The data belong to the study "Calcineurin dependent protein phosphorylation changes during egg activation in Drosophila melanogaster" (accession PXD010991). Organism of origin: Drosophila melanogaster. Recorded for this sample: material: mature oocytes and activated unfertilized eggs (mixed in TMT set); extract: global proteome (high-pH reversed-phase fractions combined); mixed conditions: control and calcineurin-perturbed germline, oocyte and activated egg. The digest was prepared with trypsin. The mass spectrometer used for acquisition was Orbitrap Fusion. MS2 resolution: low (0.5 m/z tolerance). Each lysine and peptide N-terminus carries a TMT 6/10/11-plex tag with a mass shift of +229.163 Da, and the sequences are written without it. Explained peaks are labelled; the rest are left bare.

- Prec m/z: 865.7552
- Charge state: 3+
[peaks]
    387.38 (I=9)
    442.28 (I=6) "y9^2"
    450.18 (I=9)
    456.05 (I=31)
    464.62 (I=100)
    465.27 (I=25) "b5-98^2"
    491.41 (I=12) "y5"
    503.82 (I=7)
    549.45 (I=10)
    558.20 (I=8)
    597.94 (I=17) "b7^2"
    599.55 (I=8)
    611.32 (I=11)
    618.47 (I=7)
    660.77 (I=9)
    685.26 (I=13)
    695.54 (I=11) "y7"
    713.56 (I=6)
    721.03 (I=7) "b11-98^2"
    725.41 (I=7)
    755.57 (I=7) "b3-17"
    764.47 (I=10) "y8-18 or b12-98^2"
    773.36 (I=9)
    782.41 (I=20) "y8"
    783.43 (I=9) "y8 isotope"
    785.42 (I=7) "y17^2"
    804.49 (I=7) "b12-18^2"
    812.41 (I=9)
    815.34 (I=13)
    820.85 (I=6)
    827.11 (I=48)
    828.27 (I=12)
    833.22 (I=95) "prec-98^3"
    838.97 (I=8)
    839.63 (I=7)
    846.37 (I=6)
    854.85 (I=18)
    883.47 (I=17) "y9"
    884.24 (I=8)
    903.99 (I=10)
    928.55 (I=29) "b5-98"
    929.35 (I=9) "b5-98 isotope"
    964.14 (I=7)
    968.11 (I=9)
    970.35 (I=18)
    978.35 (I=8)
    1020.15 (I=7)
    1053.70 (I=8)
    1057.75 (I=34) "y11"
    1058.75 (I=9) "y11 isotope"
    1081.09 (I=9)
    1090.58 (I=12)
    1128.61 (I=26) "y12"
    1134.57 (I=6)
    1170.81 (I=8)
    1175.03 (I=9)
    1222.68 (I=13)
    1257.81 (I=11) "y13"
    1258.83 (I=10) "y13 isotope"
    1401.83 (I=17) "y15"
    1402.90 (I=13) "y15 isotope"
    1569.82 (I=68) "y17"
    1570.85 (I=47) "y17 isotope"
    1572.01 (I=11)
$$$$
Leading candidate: KANSS(ph)PAGSEASSTSGFTASGR (prob. 80%); alternatively KANS(ph)SPAGSEASSTSGFTASGR (prob. 10%)
The doubt is over which residue is modified.
Organism: Drosophila melanogaster